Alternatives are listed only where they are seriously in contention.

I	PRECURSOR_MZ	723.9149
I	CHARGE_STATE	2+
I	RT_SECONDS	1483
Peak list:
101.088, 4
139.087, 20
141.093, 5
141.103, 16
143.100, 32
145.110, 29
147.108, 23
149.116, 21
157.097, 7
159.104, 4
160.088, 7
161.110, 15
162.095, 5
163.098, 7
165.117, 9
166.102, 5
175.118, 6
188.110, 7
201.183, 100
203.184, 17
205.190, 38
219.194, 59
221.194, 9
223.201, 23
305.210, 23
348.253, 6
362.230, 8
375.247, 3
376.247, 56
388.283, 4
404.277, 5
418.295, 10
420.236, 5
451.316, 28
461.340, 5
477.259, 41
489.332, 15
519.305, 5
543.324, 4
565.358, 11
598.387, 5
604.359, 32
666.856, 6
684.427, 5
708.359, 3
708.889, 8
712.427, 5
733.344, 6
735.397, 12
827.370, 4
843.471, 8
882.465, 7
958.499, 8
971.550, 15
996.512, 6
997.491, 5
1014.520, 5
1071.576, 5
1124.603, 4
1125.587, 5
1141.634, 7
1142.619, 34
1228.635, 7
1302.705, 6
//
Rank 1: (+304.21)-AIDMFNK(+304.21) [0.99]
Modifications: an iTRAQ 8-plex tag on the N-terminus and an iTRAQ 8-plex tag on K7; Theoretical neutral mass: 1445.8162 Da; Share of listed intensity explained: 25%; Backbone bonds with an ion: 6 of 6; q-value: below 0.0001; Organism: Acanthochromis polyacanthus
Interpreted peaks:
305.21  tag ion
348.25  a1
376.25  b1
451.32  y1
461.34  a2
489.33  b2
565.36  y2
604.36  b3
712.43  y3
735.40  b4
843.47  y4
882.47  b5
958.50  y5
996.51  b6
1071.58  y6

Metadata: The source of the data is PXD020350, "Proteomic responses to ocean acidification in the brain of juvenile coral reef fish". Sample species: Acanthochromis polyacanthus. The study examines how elevated CO2 (short-term, long-term developmental and inter-generational exposure) affects the brain proteome of 5-week-old juvenile spiny damselfish whose parents were either behaviourally sensitive or tolerant to elevated CO2. Pools of three brains per treatment and parental phenotype were labelled with iTRAQ 8-plex, giving two experiments (two family lines) each mixing four CO2 treatments for two parental phenotypes. Recorded for this sample: material: whole brain; time: juvenile, 5 weeks old; extract: protein, tryptic peptides, SCX fractionated; mixed channels: control and elevated CO2 (short-term, long-term, inter-generational) for sensitive and tolerant parental phenotypes. Protease: trypsin. Note that the instrument was Q Exactive HF.